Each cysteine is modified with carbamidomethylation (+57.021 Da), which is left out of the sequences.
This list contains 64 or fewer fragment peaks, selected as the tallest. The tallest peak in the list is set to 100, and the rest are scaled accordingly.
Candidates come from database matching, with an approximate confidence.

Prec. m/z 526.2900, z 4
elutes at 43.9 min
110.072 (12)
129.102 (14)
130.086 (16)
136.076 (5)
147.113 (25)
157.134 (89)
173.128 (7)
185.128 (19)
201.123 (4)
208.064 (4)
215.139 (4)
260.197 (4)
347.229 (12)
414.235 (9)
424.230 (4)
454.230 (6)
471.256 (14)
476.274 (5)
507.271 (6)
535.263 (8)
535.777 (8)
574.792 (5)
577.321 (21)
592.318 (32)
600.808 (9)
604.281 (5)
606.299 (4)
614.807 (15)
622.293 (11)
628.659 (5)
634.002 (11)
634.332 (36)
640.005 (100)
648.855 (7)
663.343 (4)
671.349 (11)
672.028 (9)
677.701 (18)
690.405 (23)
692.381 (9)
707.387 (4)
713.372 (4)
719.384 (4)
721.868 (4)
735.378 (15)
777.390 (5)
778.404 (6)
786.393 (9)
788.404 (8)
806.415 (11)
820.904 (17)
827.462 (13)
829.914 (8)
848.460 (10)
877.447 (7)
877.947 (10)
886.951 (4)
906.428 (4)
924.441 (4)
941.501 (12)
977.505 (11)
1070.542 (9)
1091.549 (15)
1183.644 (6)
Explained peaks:
| m/z | ion |
|---|---|
| 147.113 | y1 |
| 260.197 | y2 |
| 347.229 | y3 |
| 476.274 | y4 |
| 577.321 | y5 |
| 690.405 | y6 |
| 827.462 | y7 |
| 414.235 | y7^2+ |
| 941.501 | y8 |
| 471.256 | y8^2+ |
| 1070.542 | y9 |
| 535.777 | y9^2+ |
| 1183.644 | y10 |
| 592.318 | y10^2+ |
| 648.855 | y11^2+ |
| 692.381 | y12^2+ |
| 640.005 | y16^3+ |
| 677.701 | y17^3+ |
| 185.128 | b2 |
| 719.384 | b6 |
| 806.415 | b7 |
| 129.102 | y1-18 |
| 130.086 | y1-17 |
| 788.404 | b7-18 |
| 157.134 | a2 |
| 173.128 | int LS-28 |
| 201.123 | int LS |
| 215.139 | int LT |
| 535.263 | int SRYQ |
| 110.072 | immonium H |
| 136.076 | immonium Y |
Top hit: ALSRYQSILENHLTESIK (fairly high)
Mods: none
Formula: C92H152N26O30
Precursor mass error: +6.7 ppm
Explained intensity: 65%

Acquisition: Sample origin: Homo sapiens. Digestion protease: trypsin. Note that fragmentation was by HCD.